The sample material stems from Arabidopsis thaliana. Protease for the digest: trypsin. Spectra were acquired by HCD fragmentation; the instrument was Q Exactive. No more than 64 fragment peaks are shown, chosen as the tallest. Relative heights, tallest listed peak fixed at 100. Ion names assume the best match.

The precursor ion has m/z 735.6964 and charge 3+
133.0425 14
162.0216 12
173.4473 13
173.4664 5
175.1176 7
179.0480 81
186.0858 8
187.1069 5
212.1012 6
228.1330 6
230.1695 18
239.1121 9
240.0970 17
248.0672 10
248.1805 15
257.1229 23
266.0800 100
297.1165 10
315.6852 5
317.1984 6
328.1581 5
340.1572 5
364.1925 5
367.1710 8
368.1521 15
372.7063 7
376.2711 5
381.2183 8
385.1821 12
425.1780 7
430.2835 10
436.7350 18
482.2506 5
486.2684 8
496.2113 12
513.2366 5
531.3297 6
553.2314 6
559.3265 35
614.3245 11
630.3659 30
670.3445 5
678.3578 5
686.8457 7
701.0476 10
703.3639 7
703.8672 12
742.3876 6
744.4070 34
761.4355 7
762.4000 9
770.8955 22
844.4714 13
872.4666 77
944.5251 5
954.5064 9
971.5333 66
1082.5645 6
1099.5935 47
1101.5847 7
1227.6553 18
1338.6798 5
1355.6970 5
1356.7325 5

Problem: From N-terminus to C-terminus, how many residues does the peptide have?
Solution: It has 19 residues.

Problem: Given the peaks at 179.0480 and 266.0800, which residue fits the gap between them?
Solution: The match is serine (S): gap 87.0320, residue mass 87.0320.

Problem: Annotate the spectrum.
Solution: 266.0800: y(2), 179.0480: y(1), 872.4666: b(6), 971.5333: b(7), 1099.5935: b(8), 559.3265: b(3), 744.4070: b(5), 630.3659: b(4), 257.1229: internal-QQ, 1227.6553: b(9), 230.1695: cleaved tag, 133.0425: imm C(cam), 844.4714: a(6), 385.1821: internal-QQQ, 430.2835: b(2), 248.0672: y(2)-H2O, 954.5064: b(7)-NH3, 186.0858: internal-AN, 1082.5645: b(8)-NH3, 531.3297: a(3), 228.1330: internal-QV, 317.1984: b(1), 1355.6970: b(10), 1338.6798: b(10)-NH3, 513.2366: internal-QQQQ, 328.1581: internal-QGAA, 187.1069: internal-SV

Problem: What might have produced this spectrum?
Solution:
- [TMT6plex]-SLEANQVQQQQGAAASVSC[Carbamidomethyl], 0.99

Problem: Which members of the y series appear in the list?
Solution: y1 and y2.

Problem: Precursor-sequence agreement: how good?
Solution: Using the theoretical m/z of 735.6971, one obtains an error of -0.9 ppm.